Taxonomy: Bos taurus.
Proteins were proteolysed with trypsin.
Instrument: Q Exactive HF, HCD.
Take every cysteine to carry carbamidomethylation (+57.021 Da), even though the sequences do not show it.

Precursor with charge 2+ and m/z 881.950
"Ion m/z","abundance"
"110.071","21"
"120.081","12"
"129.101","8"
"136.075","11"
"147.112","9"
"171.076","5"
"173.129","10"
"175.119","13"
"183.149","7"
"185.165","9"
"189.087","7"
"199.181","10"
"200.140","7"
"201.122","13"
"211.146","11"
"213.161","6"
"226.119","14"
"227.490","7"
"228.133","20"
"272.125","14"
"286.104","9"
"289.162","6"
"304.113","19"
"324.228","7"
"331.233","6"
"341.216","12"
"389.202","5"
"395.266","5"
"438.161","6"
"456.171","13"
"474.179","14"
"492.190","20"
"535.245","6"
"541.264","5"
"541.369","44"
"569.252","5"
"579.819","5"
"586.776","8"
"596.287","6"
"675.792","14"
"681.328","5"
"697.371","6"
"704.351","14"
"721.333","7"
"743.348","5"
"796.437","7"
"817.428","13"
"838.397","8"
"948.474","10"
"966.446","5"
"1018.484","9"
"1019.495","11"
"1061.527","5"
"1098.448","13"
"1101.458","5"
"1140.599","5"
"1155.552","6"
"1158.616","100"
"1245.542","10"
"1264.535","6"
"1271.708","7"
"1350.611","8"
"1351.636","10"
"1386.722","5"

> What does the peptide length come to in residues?
Peptide length = 16 residues.

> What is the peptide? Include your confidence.
STTSDIPLMLNQVESK
ID confidence: 0.99

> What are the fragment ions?
129.101 is y1-H2O | 147.112 is y1 | 171.076 is b2-H2O | 189.087 is b2 | 272.125 is b3-H2O | 286.104 is TSD-H2O internal | 304.113 is TSD internal | 324.228 is IPL internal | 474.179 is b5-H2O | 492.190 is b5 | 579.819 is y10^2+ | 697.371 is PLMLNQ internal | 704.351 is y6 | 817.428 is y7 | 948.474 is y8 | 1140.599 is y10-H2O | 1155.552 is b11-H2O | 1158.616 is y10 | 1271.708 is y11 | 1386.722 is y12

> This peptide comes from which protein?
Family with sequence similarity 98 member B (FAM98B, A0AAA9T5P2), residues 162 to 177.

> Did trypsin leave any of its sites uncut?
Missed cleavages: none.

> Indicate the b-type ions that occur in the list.
b2 and b5.